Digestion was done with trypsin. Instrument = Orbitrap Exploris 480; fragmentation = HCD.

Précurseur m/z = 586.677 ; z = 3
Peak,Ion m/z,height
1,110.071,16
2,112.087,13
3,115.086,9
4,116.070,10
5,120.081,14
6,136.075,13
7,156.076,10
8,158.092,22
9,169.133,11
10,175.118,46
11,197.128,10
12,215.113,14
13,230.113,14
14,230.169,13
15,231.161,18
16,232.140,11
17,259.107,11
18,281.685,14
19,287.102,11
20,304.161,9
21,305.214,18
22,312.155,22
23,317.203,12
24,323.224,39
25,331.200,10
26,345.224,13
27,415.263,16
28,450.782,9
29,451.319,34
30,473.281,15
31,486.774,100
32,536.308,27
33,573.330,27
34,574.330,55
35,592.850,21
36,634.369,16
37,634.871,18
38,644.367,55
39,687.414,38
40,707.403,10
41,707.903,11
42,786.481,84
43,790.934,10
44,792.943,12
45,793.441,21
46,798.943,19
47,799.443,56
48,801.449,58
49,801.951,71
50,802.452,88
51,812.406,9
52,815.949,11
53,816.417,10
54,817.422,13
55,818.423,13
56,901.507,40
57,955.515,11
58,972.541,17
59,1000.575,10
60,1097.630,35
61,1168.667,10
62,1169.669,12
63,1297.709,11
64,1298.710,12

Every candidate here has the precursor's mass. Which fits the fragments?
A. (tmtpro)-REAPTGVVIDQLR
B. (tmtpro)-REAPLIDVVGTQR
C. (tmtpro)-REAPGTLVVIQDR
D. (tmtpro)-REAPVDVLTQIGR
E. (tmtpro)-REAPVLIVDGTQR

Choose D, (tmtpro)-REAPVDVLTQIGR. Ion matches (b and y): 8 for A, 7 for B, 7 for C, 19 for D and 8 for E.

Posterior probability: 0.99
Matched peaks: 175.118 y1; 232.140 y2; 345.224 y3; 473.281 y4; 574.330 y5; 687.414 y6; 786.481 y7; 901.507 y8; 1000.575 y9; 1097.630 y10; 1168.667 y11; 1297.709 y12; 231.161 b1(2+); 331.200 b3(2+); 972.541 b6; 486.774 b6(2+); 536.308 b7(2+); 592.850 b8(2+); 707.403 b10(2+); 158.092 y1-17; 215.113 y2-17; 573.330 b2-17; 644.367 b3-17; 955.515 b6-17; 634.369 b9-18(2+); 169.133 int PV-28; 197.128 int PV; 230.113 int TQ; 312.155 int PVD; 112.087 imm(R-17); 305.214 intact tag; 634.871 b9-18(2+) isotope; 707.903 b10(2+) isotope; 1169.669 y11 isotope; 1298.710 y12 isotope